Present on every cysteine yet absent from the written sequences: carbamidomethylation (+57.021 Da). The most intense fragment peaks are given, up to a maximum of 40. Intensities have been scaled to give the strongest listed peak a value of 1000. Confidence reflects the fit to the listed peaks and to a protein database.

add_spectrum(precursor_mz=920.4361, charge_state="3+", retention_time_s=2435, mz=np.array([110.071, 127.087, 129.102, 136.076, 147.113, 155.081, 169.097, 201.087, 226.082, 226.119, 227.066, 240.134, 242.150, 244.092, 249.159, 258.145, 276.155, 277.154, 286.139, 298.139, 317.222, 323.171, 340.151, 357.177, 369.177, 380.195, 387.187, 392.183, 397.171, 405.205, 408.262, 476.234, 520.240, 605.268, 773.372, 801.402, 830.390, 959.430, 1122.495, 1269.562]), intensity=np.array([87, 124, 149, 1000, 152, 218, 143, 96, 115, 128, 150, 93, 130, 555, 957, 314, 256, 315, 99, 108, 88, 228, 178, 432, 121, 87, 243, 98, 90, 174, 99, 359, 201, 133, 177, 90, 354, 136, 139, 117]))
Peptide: YLQDLGPGPALNGGHFYEGPAEAEEK
Probability correct: 90%
Competing matches: -
Modifications: none | Elemental formula: C124H179N31O41 | Theoretical neutral mass: 2758.2875 Da | Bond coverage: 10 of 25
Labelled peaks: 110.071 (Imm-H); 127.087 (internal GP-CO); 129.102 (y1-H2O); 136.076 (Imm-Y); 147.113 (y1); 155.081 (internal GP); 169.097 (internal PA); 201.087 (internal AE); 226.119 (internal GPA); 242.150 (internal LQ); 244.092 (internal QD); 249.159 (a2); 258.145 (y2-H2O); 276.155 (y2); 277.154 (b2); 286.139 (internal DLG); 298.139 (internal PAE); 323.171 (internal PGPA); 357.177 (internal LQD); 369.177 (internal PAEA); 387.187 (y7^2); 476.234 (y4); 520.240 (b4); 773.372 (y7); 830.390 (y8); 959.430 (y9); 1122.495 (y10); 1269.562 (y11)

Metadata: Conditions of this sample: run type: standard. The peptide ions were fragmented by HCD. Source: synthetic peptides.